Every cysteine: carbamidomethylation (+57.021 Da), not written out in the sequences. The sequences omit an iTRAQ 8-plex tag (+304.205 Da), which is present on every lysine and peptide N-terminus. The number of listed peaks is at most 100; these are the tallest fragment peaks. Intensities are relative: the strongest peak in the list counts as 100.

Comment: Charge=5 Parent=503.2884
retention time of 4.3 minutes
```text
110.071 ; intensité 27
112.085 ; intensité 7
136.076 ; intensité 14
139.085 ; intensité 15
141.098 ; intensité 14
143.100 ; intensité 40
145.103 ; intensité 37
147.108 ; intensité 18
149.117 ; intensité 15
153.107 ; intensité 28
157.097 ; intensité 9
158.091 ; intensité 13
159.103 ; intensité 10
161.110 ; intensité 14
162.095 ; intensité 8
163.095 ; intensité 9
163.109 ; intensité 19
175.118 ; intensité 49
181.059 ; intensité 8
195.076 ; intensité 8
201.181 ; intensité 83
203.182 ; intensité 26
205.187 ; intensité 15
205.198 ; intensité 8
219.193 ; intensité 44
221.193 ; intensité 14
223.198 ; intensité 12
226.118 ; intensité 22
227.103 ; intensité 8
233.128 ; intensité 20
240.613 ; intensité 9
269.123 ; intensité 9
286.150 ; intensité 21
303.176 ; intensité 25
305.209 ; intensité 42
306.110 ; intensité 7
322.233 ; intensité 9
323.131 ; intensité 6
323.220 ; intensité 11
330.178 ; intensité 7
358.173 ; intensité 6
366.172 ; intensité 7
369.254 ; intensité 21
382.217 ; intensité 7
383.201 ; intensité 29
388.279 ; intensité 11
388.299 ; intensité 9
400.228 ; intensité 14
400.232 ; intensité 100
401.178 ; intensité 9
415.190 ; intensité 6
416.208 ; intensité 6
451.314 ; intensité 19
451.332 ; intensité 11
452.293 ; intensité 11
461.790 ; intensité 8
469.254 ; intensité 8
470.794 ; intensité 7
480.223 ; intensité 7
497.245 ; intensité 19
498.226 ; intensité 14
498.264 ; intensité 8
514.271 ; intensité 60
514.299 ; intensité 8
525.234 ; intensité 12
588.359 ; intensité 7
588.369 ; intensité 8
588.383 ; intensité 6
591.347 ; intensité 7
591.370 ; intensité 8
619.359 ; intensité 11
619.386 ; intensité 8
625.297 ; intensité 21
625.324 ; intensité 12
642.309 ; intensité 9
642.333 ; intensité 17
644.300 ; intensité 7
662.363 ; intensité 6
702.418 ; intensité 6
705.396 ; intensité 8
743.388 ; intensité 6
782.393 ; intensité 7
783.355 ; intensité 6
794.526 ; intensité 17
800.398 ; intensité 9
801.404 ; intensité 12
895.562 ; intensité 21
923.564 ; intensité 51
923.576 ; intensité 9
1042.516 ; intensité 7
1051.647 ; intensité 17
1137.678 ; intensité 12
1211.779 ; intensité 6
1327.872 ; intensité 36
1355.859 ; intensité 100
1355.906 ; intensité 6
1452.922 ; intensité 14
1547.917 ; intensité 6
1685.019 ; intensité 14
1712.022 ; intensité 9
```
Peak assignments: 175.118 y1 +R, 303.176 y2 +Q, 400.232 y3 +P, 514.271 y4 +N, 642.333 y5 +Q, 743.388 y6 +T, 800.398 y7 +G, 369.254 b1²⁺ +K, 794.526 b2 +G, 923.576 b3 +E, 1355.859 b4 +K, 1452.922 b5 +P, 158.091 y1-NH3, 286.150 y2-NH3, 382.217 y3-H2O, 383.201 y3-NH3, 497.245 y4-NH3, 625.297 y5-NH3, 782.393 y7-H2O, 783.355 y7-NH3, 1042.516 y9-H2O, 895.562 a3, 1327.872 a4, 358.173 PPY internal, 401.178 GTQN internal, 415.190 PPYG internal, 644.300 PPYGTQ internal, 112.085 imm(R-NH3), 136.076 imm(Y), 305.209 whole tag
Top candidate: KGEKPPYGTQNPQR
Confidence: almost certain
Elemental formula: C90[13C]21H182N31[15N]3O31
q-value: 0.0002
Source protein: NADH dehydrogenase [ubiquinone] flavoprotein 2 (Ahy_A07g033273, A0A445C8V8)
Protein positions: 224-237
Taxon: Arachis hypogaea

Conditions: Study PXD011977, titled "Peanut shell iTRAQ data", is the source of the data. Species sampled: Arachis hypogaea. The sample: run type: fraction series; material: shell; extract: high-pH reversed-phase peptide fraction; itraq channels: mixed treatment conditions. Digestion was done with trypsin. Mass spectrometer: TripleTOF 5600.